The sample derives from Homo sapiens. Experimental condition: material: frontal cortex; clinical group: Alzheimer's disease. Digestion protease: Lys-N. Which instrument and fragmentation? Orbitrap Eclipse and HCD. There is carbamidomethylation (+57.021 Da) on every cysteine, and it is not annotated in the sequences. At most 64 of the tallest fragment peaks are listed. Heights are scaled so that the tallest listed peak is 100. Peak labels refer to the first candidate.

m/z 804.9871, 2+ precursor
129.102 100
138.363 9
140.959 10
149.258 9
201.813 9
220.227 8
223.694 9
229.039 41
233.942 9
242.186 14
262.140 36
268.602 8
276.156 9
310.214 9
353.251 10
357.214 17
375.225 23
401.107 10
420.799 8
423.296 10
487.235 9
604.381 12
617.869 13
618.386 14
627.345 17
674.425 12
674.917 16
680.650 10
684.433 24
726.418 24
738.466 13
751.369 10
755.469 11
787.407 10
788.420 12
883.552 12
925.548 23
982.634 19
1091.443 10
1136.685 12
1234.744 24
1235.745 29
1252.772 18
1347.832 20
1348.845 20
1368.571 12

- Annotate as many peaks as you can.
  262.140 -> y2 +KD, 375.225 -> y3 +L, 684.433 -> y6 +PLV, 755.469 -> y7 +A, 883.552 -> y8 +K, 982.634 -> y9 +V, 1252.772 -> y12 +AAQ, 357.214 -> b3 +KEV, 627.345 -> b6 +AAQ, 726.418 -> b7 +V, 925.548 -> b9 +KA, 1234.744 -> b12 +PLV, 617.869 -> b12²⁺, 1347.832 -> b13 +L, 674.425 -> b13²⁺, 738.466 -> b14²⁺ +K, 1235.745 -> y12-NH3, 242.186 -> internal LK, 310.214 -> internal PLV, 423.296 -> internal PLVL, 1348.845 -> b13+i

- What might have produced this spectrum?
  KEVAAQVKAPLVLKD (0.99)

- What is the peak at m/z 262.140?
  The ion y2 gives the peak at m/z 262.140; it corresponds to the last 2 residues (KD), charge 1+.

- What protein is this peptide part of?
  Parkinson disease protein 7 (PARK7, Q99497), residues 175 to 189.

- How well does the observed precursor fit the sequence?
  The theoretical m/z is 804.9878, which gives an error of -0.9 ppm.

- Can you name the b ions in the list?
  b3, b6, b7, b9, b12, b13 and b14.